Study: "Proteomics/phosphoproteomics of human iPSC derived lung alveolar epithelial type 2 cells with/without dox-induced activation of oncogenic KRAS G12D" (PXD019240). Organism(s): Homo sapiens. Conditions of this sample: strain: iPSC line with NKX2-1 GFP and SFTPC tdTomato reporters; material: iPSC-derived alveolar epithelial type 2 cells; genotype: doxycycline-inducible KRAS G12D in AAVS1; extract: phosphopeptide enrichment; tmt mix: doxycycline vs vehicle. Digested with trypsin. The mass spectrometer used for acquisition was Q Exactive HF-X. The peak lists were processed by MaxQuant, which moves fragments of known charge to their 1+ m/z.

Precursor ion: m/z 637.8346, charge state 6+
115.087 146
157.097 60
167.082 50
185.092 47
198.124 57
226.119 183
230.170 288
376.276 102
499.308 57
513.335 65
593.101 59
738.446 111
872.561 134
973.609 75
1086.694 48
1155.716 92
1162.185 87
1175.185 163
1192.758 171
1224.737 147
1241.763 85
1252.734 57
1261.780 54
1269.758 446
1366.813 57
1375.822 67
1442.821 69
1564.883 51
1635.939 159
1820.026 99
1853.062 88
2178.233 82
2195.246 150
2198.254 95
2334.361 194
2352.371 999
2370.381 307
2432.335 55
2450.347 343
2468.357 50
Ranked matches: {"(+229.16)-AVK(+229.16)DTLS(+79.97)NPQSPQPSPYNS(+79.97)PK(+229.16)PQHK(+229.16)": 0.60, "(+229.16)-AVK(+229.16)DTLSNPQS(+79.97)PQPSPYNS(+79.97)PK(+229.16)PQHK(+229.16)": 0.35}
The fragments leave the site open.
Protein match: E3 ubiquitin-protein ligase NEDD4-like (NEDD4L, Q96PU5); Protein positions: 469-493; Species: Homo sapiens
Annotated peaks for the leading candidate: {"230.17": "cleaved tag", "376.28": "y1", "513.34": "y2", "738.45": "y4", "872.56": "b4", "973.61": "b5", "1086.69": "b6", "1155.72": "b7-98", "1192.76": "y6", "1261.78": "y7-98", "1269.76": "b8-98", "1366.81": "b9-98", "1375.82": "y8-98", "1635.94": "y10-98", "1820.03": "y12-98"}